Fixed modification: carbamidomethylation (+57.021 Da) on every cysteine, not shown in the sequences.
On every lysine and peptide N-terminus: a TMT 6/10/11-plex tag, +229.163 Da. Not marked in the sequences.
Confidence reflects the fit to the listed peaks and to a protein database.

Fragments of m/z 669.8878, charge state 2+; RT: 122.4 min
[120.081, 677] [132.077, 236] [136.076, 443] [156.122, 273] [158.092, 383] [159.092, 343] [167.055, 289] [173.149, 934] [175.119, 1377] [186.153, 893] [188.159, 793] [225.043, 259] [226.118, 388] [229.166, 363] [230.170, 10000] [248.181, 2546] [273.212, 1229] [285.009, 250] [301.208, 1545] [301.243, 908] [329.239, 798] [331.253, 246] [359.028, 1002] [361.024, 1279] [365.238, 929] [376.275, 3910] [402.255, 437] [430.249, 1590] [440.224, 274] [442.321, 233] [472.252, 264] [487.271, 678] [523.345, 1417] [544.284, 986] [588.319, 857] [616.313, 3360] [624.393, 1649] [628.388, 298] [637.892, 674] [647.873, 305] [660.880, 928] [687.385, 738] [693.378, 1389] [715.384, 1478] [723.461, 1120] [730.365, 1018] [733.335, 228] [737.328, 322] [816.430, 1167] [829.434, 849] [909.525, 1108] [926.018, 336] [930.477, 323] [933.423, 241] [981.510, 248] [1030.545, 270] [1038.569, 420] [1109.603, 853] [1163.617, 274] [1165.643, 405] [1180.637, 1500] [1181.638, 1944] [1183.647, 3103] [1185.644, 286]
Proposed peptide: AEGEVTFK
ID confidence: very strong
Molecular formula: C55[13C]8H101N11[15N]2O18 | Theoretical neutral mass: 1337.7597 Da | Mass error: +1.0 ppm | Explained intensity: 52% | Bond coverage: 7 of 7 | Measured neutral mass: 1337.761 Da
Fragment assignments:
cleaved tag 230.170
y1 376.275
b4 616.313
y3 624.393
b2 430.249
b1 301.208
b5 715.384
y2 523.345
a1 273.212
b6 816.430
y4 723.461
y6 909.525
precursor-H2O(2+) 660.880
a4 588.319
a5 687.385
b3 487.271
imm. F 120.081
a2 402.255
y7 1038.569

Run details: The sample is from Homo sapiens. Cryo-pulverized tissue lysed in 8 M urea, reduced, alkylated, LysC/trypsin digested, TMT 10-plex labelled, high-pH reversed-phase fractionated (24 fractions), nanoLC C18 50 cm, 180 min gradient, Q Exactive DDA HCD. The sample: material: lung tissue; clinical group: never-smoker lung adenocarcinoma without EGFR or ALK alteration; extract: tryptic peptides, high-pH reversed-phase fraction, global proteome; fraction: 8. Digestion of the proteins employed trypsin. Fragmentation: HCD; instrument: Q Exactive.